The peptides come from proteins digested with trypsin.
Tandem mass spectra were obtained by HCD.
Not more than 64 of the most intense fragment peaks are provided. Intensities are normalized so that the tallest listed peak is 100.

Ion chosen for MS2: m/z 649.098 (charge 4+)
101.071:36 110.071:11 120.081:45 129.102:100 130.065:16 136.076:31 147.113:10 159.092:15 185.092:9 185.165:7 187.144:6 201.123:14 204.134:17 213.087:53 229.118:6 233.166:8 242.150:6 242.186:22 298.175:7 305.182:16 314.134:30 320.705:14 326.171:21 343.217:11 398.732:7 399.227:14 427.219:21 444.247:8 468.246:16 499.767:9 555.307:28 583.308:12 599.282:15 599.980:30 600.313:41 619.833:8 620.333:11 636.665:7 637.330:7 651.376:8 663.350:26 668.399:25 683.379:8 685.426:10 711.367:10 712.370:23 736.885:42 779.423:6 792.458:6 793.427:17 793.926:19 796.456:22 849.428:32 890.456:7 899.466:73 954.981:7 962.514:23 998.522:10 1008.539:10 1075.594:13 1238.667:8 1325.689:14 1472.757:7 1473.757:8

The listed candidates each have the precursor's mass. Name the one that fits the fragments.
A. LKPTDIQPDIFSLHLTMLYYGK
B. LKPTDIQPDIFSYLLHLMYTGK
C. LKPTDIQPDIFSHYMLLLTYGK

LKPTDIQPDIFSYLLHLMYTGK, candidate B. Tally of matched b and y ions: 17 for A, 23 for B and 18 for C.

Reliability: 99%
Peak labels:
mz,ion
129.102,y1-H2O+
899.466,y15++
213.087,int. PD
120.081,Imm-F
736.885,y12++
600.313,y15+++ 13C
101.071,Imm-Q
849.428,y7+
136.076,Imm-Y
314.134,int. PTD
599.980,y15+++
663.350,y11++
668.399,b6+
962.514,y8+
712.370,y6+
242.186,b2+
796.456,b7+
326.171,int. PDI
427.219,int. PTDI
793.926,y13++ 13C
204.134,y2+
793.427,y13++
468.246,y4+
305.182,y3+
599.282,y5+
201.123,int. DI-CO
1325.689,y11+
1075.594,y9+
110.071,Imm-H
620.333,y10++ 13C
147.113,y1+
1008.539,b9+
185.092,int. PD-CO
1473.757,y12+ 13C
619.833,y10++
651.376,b6-NH3+
1238.667,y10+
1472.757,y12+
398.732,b7++
954.981,y16-NH3++
890.456,y15-H2O++
229.118,int. DI
242.150,int. IQ
779.423,b7-NH3+